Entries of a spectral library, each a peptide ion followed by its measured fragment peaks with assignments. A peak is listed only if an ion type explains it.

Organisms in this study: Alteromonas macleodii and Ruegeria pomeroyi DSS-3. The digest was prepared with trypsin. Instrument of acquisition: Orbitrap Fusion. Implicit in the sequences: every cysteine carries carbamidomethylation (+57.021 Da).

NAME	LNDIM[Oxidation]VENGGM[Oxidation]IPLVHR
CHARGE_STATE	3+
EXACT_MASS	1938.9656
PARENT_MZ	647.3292
m/z, norm. int. [%], Ion
158.092, 6, y1-NH3
175.119, 38, y1
200.139, 25, a2
211.108, 7, b2-NH3
228.134, 21, b2
311.197, 11, y5²⁺
312.179, 17, y2
343.161, 31, b3
376.152, 11, internal-DIM[Oxidation]
411.249, 12, y3
456.248, 11, b4
490.198, 6, internal-NDIM[Oxidation]
524.331, 8, y4
604.352, 7, y5-NH3
621.383, 100, y5
734.466, 10, y6
931.542, 6, y9-CH4SO
995.532, 7, y9
1109.580, 9, y10
//
Posterior probability: 99%

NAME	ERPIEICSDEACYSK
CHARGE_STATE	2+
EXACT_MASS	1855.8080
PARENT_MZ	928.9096
m/z, norm. int. [%], Ion
216.134, 24, y2-H2O
232.074, 6, internal-AC
234.144, 100, y2
268.140, 5, b2-H2O
269.124, 66, b2-NH3
286.150, 60, b2
296.106, 13, internal-CY-CO
324.100, 9, internal-CY
340.185, 14, internal-PIE
363.096, 5, internal-CSD
397.207, 63, y3
411.133, 11, internal-CYS
468.294, 6, a4
492.139, 8, internal-CSDE
496.285, 14, b4
550.757, 9, b9²⁺
557.238, 50, y4
615.276, 23, b10²⁺
625.330, 34, b5
628.274, 34, y5
650.797, 12, b11²⁺
730.807, 6, b12²⁺
738.411, 30, b6
757.317, 33, y6
786.338, 7, y13²⁺
864.386, 26, y14²⁺
864.889, 30, y14²⁺+i
872.336, 7, y7
898.441, 20, b7
919.905, 87, precursor-H2O²⁺
959.376, 12, y8
985.480, 8, b8
1082.486, 9, b9-H2O
1100.502, 74, b9
1119.399, 18, y9
1211.534, 7, b10-H2O
1229.546, 51, b10
1232.495, 16, y10
1272.588, 19, a11
1282.578, 7, b11-H2O
1300.580, 66, b11
1361.531, 10, y11
1432.616, 23, a12
1443.595, 7, b12-NH3
1460.613, 53, b12
1571.669, 35, y13
1595.675, 31, a13
1623.677, 31, b13
1682.709, 7, a14
1683.722, 9, a14+i
1692.702, 9, b14-H2O
1710.709, 18, b14
//
Posterior probability: 99%